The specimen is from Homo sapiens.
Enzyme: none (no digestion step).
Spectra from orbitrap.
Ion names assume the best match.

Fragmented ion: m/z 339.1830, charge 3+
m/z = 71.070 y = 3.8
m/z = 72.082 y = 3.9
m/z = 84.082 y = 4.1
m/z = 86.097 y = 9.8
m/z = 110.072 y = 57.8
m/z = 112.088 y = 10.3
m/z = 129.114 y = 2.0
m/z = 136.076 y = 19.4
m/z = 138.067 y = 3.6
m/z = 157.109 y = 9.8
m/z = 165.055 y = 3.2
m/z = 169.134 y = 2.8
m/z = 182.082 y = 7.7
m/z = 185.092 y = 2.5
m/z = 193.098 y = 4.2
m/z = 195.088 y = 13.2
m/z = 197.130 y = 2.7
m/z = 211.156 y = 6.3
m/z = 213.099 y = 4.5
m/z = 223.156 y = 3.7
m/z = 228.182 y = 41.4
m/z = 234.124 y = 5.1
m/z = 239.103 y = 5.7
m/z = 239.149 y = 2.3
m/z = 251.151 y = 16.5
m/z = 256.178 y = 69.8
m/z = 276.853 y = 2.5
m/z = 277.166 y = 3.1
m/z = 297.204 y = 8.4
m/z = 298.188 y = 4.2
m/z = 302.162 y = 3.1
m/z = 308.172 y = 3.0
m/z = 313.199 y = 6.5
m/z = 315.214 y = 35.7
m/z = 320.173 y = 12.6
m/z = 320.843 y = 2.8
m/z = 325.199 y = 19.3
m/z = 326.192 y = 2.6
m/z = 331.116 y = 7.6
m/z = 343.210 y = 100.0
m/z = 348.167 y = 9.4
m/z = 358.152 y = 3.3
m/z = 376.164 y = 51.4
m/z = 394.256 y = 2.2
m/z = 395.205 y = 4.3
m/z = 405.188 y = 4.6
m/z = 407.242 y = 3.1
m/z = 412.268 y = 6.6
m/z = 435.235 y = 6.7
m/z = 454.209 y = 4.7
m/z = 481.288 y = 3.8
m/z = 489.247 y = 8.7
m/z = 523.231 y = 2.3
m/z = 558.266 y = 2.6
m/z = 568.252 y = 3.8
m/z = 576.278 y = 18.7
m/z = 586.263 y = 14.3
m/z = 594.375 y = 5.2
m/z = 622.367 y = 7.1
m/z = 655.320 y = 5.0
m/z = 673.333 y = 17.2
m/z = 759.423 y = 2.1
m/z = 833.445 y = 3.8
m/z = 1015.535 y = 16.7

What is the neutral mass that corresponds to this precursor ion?
Using (m/z − 1.00728) × 3, the mass is 1014.527 Da.

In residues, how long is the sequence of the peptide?
Length: 9 residues.

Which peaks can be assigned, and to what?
[(182.082, "y1+"), (239.103, "y2+"), (376.164, "y3+"), (489.247, "y4+"), (576.278, "y5+"), (673.333, "y6+"), (256.178, "b2+"), (343.210, "b3+"), (358.152, "y3-H2O+"), (558.266, "y5-H2O+"), (655.320, "y6-H2O+"), (239.149, "b2-NH3+"), (325.199, "b3-H2O+"), (622.367, "b6-H2O+"), (759.423, "b7-H2O+"), (129.114, "a1+"), (228.182, "a2+"), (315.214, "a3+"), (1015.535, "prec+"), (185.092, "int(SP)"), (195.088, "int(HG)"), (223.156, "int(IH-CO)"), (251.151, "int(IH)"), (308.172, "int(IHG)"), (395.205, "int(SIHG)"), (435.235, "int(PSIH)"), (72.082, "immonium V"), (86.097, "immonium L/I"), (110.072, "immonium H"), (112.088, "immonium R-NH3"), (136.076, "immonium Y")]

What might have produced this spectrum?
RVSPSIHGY [99%]